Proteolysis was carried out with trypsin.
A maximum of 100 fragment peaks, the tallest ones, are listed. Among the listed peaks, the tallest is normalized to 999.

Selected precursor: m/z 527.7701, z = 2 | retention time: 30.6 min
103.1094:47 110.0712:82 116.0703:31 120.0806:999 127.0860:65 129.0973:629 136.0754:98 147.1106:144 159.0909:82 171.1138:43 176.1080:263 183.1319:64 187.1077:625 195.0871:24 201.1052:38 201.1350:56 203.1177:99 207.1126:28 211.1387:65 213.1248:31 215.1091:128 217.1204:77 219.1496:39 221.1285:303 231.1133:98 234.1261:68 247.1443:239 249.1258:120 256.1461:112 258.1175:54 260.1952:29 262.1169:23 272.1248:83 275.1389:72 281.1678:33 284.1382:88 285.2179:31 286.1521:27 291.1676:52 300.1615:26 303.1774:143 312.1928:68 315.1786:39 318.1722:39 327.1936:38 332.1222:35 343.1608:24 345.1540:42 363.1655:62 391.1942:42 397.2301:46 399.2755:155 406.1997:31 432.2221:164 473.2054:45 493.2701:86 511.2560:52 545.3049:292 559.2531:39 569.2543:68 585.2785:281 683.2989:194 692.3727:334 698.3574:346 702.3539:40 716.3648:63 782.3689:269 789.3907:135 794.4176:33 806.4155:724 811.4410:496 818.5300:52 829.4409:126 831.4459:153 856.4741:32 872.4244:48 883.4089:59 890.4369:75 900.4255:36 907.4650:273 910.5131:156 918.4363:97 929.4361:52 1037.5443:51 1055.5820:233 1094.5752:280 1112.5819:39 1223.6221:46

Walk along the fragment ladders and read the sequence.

A neutral mass of 1053.526 Da follows from the precursor at m/z 527.7701 with charge 2+.

The y ions, taken from the C-terminus, build up from water plus a proton (19.018):
y2 303.1774: +284.1596 = a gap (could be Q + R, in either order)
y3 432.2221: +129.0447 = E
y4 545.3049: +113.0828 = L/I
y5 692.3727: +147.0678 = F
y6 806.4155: +114.0428 = N
y7 907.4650: +101.0495 = T
What is left from the last y ion to MH+: 147.07 = F

For the b series, read from the N-terminus and start from a proton (1.007):
b2 249.1258: +248.1185 = a gap (could be F + T, in either order)
b3 363.1655: +114.0397 = N

So far the sequence reads FTNFLE(284.1596 Da), with masses in place of the unread parts. Any L could be I.

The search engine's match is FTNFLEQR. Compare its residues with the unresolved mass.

The gap of 284.1596 is QR, calculated 284.160.
The whole peptide comes to 1053.524 Da, against 1053.526 measured.

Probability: 0.99
Matched peaks: 120.0806 [immonium F], 221.1285 [a(2)], 231.1133 [b(2)-H2O], 249.1258 [b(2)], 286.1521 [y(2)-NH3], 303.1774 [y(2)], 345.1540 [b(3)-H2O], 363.1655 [b(3)], 432.2221 [y(3)], 545.3049 [y(4)], 692.3727 [y(5)], 789.3907 [y(6)-NH3], 806.4155 [y(6)], 890.4369 [y(7)-NH3], 907.4650 [y(7)]